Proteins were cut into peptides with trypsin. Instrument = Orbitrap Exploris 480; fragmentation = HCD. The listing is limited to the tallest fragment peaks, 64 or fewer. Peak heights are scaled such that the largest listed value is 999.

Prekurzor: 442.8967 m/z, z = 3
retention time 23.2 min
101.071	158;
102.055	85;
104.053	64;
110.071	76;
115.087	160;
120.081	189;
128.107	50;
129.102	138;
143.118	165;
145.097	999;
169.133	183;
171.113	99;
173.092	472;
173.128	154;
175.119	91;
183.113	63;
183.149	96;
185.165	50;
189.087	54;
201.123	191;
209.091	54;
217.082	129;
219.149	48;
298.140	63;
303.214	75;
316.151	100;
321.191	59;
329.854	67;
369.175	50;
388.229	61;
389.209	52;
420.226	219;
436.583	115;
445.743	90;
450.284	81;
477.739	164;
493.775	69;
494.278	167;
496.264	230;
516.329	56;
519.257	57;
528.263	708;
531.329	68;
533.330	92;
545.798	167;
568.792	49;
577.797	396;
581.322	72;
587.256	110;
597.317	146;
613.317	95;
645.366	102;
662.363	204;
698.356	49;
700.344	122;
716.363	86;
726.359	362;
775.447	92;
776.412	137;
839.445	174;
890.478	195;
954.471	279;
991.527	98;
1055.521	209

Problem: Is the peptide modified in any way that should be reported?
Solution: Yes, oxidation on M8.

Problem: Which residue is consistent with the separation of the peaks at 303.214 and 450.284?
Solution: The peaks are 147.070 apart, matching phenylalanine (F) with residue mass 147.068.

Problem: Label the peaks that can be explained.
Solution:
imm. E: 102.055
imm. M: 104.053
imm. F: 120.081
y1-H2O: 129.102
AV-CO internal: 143.118
a2: 145.097
AV internal: 171.113
b2: 173.092
VT-CO internal: 173.128
VT-H2O internal: 183.113
TD-CO internal: 189.087
VT internal: 201.123
TD internal: 217.082
VTD-H2O internal: 298.140
y2: 303.214
VTD internal: 316.151
y6-CH4SO++: 388.229
y6++: 420.226
y7-CH4SO++: 445.743
y3: 450.284
y7++: 477.739
y8-CH4SO++: 496.264
y8-H2O++: 519.257
y8++: 528.263
y9-CH4SO++: 545.798
y9-H2O++: 568.792
y9++: 577.797
y4: 597.317
y10++: 613.317
y5-CH4SO: 662.363
y5: 726.359
y6-CH4SO: 775.447
y6: 839.445
y7-CH4SO: 890.478
y7: 954.471
y8-CH4SO: 991.527
y8: 1055.521

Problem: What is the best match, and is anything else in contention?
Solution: TAVTDIEM(ox)FRK
Reliability: confident
Close rivals: none found

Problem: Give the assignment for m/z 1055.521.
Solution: m/z 1055.521 is identified as y8, representing the last 8 residues (TDIEMFRK), charge 1+.

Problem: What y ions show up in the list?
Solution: y2, y3, y4, y5, y6, y7, y8, y9 and y10.

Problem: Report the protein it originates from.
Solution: Elongation factor Tu (tuf, B2UQY9), residues 254 to 264.

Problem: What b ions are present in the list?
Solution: b2.